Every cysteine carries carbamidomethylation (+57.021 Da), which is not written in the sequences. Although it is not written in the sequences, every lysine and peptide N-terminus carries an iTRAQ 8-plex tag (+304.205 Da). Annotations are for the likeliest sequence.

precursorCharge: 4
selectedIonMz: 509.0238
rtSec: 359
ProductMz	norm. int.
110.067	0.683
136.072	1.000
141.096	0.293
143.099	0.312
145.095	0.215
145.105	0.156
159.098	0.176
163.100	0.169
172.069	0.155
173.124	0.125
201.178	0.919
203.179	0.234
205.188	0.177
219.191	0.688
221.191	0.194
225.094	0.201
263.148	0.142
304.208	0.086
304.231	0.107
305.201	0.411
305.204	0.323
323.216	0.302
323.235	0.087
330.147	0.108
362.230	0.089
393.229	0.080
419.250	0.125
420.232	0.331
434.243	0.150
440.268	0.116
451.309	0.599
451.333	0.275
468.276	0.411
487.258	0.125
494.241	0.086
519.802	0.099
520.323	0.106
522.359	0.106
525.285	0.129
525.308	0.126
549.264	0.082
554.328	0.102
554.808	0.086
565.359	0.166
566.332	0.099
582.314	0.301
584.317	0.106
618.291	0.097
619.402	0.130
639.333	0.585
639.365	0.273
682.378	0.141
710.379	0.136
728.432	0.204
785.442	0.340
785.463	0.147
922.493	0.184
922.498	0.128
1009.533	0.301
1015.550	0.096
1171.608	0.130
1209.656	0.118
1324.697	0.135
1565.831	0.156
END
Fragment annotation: b4 = 639.333 | b1 = 468.276 | y4 = 785.442 | b3 = 582.314 | y6 = 1009.533 | y3 = 728.432 | y2 = 565.359 | a5 = 682.378 | b5 = 710.379 | y5 = 922.498 | y8 = 1209.656 | a3 = 554.328 | y7++ = 554.808 | y4++ = 393.229
Candidate: YGGGANTVSHGYNK (99%)
Chemical formula: C75[13C]14H137N25[15N]2O27
Mass error: +3.6 ppm
Matched intensity: 21%
Bonds covered: 11 of 13
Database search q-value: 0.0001
Precursor neutral mass: 2032.066 Da
Residues whose order the peaks leave open: N13-K14

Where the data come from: The biological source of the sample is Arachis hypogaea. The sample: run type: fraction series; material: shell; extract: high-pH reversed-phase peptide fraction; itraq channels: mixed treatment conditions. Cleavage enzyme: trypsin. The experiment used TripleTOF 5600 as its mass spectrometer.